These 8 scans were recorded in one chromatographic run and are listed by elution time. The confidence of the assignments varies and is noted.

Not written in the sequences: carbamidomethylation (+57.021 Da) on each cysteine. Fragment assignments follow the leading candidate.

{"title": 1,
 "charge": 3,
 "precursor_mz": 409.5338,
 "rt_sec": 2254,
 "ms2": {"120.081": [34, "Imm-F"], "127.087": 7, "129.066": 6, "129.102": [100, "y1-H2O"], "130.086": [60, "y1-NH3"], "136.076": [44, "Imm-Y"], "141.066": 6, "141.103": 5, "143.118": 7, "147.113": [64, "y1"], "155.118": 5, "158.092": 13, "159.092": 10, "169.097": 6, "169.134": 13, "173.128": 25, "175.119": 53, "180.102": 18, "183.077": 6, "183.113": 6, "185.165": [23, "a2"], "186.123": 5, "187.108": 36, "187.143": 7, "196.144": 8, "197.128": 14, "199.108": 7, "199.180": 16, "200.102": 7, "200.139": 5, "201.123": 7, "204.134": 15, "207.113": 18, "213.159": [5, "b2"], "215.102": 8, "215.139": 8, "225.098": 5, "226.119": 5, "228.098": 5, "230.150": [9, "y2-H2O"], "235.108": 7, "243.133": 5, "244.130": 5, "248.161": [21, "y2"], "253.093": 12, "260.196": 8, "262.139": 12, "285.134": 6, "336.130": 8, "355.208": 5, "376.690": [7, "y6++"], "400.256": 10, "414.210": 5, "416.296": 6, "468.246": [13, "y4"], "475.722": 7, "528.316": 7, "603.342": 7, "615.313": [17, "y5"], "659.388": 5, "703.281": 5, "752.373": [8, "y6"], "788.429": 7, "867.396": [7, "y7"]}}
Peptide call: VLM[Oxidation]DHFGYTK
Certainty: 99%

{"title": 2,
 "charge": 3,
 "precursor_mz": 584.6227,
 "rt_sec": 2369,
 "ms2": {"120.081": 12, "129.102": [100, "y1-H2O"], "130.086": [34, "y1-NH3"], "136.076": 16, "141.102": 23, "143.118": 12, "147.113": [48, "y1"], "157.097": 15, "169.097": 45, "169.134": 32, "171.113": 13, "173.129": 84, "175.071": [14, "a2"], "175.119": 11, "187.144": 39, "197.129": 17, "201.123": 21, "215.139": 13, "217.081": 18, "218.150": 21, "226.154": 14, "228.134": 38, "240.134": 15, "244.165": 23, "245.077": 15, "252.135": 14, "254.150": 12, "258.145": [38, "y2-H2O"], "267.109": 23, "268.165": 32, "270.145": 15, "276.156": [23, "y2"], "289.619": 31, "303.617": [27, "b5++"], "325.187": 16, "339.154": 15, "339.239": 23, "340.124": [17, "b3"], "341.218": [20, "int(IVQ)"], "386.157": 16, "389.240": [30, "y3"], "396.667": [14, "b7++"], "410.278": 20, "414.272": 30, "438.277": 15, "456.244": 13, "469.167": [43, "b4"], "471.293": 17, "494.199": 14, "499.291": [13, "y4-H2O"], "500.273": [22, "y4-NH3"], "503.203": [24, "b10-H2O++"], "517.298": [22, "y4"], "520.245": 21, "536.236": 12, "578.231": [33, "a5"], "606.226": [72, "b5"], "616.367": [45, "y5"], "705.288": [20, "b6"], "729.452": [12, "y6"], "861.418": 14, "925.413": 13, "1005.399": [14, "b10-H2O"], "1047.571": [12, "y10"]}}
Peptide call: DSHEHVSGSSIVQLEK
Certainty: 99%

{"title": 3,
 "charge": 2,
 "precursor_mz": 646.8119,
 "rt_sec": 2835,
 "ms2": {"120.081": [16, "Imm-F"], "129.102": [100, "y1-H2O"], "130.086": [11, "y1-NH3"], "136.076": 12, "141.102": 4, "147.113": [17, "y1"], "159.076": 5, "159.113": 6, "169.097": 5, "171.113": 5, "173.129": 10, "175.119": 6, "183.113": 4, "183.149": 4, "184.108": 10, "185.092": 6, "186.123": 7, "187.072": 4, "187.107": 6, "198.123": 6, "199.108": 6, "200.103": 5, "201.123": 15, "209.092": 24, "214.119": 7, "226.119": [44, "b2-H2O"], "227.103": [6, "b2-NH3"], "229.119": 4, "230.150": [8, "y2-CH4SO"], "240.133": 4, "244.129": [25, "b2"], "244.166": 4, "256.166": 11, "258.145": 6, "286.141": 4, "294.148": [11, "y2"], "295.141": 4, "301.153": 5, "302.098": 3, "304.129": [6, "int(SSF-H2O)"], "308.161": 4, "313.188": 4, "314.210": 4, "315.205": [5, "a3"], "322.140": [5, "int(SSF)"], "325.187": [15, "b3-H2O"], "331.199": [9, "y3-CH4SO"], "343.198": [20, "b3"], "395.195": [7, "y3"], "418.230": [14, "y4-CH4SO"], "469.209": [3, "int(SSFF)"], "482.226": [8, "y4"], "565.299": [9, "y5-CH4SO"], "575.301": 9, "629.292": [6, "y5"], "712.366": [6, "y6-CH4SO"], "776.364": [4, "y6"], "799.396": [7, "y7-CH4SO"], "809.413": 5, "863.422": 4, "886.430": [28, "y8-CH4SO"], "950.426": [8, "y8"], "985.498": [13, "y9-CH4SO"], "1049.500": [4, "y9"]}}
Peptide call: DKVSSFFSTM[Oxidation]K
Certainty: 99%

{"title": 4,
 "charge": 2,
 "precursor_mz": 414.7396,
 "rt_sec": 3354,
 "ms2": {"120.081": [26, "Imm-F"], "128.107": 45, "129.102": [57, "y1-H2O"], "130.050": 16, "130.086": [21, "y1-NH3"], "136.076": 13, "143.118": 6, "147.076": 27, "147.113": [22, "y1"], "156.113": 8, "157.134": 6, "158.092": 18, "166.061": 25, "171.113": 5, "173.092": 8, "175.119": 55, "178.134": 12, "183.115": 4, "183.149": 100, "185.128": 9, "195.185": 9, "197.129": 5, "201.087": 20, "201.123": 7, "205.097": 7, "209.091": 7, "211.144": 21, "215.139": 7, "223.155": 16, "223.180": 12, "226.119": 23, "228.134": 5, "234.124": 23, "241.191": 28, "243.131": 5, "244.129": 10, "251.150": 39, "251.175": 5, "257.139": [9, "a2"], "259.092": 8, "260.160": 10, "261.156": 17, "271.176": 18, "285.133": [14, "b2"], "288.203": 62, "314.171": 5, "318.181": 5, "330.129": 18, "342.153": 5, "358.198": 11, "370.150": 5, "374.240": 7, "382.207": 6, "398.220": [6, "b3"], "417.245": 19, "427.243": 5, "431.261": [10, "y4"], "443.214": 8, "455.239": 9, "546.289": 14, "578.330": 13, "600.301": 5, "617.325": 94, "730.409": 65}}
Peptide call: HFLNGLK
Certainty: 80%
Other candidates: none of these [20%]

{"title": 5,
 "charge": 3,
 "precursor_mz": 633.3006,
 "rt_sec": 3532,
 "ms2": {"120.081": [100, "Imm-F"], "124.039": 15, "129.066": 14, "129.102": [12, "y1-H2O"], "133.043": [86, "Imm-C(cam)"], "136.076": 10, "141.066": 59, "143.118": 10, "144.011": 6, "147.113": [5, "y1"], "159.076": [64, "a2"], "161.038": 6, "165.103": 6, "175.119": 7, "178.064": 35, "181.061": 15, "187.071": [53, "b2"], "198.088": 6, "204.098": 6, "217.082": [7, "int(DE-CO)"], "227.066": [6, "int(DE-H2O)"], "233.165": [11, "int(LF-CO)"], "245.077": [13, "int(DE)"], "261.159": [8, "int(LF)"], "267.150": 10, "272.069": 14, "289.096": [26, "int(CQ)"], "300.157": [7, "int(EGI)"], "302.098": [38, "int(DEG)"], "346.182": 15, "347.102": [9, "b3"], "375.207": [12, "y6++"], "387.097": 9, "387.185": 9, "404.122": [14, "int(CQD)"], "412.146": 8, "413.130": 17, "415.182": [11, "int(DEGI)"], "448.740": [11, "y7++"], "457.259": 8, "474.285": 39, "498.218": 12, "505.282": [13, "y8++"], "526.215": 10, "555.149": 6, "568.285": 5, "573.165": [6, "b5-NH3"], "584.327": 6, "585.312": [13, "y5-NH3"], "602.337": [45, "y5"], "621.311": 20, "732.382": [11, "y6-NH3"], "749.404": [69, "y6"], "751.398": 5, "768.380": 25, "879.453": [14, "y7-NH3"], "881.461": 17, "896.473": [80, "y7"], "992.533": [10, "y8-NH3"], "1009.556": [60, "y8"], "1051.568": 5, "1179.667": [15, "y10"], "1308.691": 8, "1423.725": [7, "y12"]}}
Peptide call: GECQDEGILFFQGNRK
Certainty: 99%

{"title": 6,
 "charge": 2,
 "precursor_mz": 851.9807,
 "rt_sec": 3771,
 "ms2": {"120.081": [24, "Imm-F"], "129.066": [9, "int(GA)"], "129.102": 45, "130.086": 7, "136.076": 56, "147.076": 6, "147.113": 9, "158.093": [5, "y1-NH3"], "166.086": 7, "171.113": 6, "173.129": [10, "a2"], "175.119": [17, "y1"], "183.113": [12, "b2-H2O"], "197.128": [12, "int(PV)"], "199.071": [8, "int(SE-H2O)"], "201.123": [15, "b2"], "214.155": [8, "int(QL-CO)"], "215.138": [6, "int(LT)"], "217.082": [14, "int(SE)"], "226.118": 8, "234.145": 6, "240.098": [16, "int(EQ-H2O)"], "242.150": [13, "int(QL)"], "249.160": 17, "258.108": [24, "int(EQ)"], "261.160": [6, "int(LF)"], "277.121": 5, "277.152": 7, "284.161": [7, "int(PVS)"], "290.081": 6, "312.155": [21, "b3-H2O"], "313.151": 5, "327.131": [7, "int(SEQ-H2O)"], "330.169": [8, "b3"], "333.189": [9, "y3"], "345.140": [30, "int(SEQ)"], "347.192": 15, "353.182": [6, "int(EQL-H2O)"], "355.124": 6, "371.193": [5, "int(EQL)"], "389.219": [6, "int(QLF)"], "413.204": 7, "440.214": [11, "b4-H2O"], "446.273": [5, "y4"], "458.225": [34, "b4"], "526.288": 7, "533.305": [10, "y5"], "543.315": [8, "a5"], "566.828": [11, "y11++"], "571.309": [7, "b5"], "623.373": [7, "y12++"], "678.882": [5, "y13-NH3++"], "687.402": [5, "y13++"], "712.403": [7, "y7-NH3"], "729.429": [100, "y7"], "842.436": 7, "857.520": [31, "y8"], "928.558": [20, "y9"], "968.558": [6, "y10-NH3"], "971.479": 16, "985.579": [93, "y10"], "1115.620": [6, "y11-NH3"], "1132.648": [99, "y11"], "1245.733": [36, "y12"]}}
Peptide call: LSEQLFGAKPVSLTGR
Certainty: 99%

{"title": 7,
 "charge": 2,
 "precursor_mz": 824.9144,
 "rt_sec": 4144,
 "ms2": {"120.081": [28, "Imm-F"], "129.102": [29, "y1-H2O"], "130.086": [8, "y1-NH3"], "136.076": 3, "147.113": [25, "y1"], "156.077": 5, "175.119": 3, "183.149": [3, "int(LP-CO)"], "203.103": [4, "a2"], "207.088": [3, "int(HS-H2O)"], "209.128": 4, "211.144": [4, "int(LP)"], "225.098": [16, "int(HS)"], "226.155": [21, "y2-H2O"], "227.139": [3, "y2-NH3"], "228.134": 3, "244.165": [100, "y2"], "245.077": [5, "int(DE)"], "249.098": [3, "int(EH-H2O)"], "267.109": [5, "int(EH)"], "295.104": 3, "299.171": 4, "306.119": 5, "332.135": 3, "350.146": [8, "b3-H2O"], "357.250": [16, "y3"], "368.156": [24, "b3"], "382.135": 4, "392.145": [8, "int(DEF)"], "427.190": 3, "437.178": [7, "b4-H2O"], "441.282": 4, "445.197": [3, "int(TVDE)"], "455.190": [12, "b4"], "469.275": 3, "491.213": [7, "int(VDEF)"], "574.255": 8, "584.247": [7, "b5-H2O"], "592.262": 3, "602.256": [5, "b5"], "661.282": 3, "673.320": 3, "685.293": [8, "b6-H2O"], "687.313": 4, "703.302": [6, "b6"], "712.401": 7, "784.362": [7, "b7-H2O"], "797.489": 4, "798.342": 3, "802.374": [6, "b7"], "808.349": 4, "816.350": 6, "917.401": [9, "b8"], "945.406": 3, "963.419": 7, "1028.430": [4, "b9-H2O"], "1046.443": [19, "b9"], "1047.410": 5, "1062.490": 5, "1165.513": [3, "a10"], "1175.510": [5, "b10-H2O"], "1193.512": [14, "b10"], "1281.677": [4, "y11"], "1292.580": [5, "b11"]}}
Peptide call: TEHSFTVDEFVLPK
Certainty: 99%

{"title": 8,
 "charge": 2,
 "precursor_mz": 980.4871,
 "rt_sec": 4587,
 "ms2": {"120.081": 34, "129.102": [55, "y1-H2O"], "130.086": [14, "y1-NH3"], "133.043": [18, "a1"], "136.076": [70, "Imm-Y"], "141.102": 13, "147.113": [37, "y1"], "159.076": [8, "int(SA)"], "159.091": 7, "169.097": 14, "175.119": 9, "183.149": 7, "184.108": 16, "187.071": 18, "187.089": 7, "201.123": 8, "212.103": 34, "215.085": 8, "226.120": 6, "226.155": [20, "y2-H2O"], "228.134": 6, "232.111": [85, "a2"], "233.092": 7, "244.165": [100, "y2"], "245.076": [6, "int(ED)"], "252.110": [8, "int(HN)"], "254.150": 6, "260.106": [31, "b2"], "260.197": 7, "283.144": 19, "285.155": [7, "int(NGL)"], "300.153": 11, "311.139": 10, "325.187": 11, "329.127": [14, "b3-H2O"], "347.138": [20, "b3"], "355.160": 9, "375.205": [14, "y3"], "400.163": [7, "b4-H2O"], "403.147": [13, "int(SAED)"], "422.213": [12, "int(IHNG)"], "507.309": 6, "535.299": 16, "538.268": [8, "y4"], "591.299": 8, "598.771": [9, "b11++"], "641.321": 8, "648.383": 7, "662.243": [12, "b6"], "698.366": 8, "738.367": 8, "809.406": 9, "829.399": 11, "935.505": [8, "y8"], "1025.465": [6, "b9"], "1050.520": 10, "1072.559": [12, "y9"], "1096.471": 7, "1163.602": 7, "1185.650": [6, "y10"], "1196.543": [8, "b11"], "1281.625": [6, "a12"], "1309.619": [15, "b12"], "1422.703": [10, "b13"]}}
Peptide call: CVSAEDIIHNGLIYMPK
Certainty: 99%

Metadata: Digestion was done with trypsin. The instrument was Q Exactive.